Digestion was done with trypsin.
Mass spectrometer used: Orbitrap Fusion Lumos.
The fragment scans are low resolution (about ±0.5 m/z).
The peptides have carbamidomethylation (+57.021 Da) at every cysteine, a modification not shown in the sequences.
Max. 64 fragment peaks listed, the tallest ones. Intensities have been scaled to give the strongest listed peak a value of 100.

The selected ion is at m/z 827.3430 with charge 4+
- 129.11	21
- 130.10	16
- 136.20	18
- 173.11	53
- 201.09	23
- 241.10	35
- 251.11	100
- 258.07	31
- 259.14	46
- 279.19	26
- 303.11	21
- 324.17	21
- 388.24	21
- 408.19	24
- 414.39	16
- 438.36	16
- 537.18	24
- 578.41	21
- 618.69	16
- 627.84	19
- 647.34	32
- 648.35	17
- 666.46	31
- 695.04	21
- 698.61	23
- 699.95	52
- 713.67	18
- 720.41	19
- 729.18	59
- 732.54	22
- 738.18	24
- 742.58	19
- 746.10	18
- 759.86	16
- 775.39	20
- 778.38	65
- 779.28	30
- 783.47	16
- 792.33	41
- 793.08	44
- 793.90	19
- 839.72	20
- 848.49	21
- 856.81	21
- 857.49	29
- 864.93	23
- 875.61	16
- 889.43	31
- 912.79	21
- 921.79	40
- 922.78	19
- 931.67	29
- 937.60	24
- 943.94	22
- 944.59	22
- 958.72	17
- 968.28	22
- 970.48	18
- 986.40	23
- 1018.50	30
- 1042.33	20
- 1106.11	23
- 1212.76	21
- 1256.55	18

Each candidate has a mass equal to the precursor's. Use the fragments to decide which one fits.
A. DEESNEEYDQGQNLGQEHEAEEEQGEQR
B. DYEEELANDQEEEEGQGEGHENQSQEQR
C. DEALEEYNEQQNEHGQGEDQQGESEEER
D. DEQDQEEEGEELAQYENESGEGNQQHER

B fits best.

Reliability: near certain
Ion assignments: [(303.11, "y2"), (647.34, "y5"), (324.17, "y5++"), (775.39, "y6"), (388.24, "y6++"), (889.43, "y7"), (1018.50, "y8"), (578.41, "y9++"), (699.95, "y12++"), (792.33, "y14++"), (856.81, "y15++"), (921.79, "y16++"), (986.40, "y17++"), (279.19, "b2"), (408.19, "b3"), (537.18, "b4"), (783.47, "y14-H2O++"), (251.11, "a2"), (136.20, "imm(Y)"), (648.35, "y5 isotope")]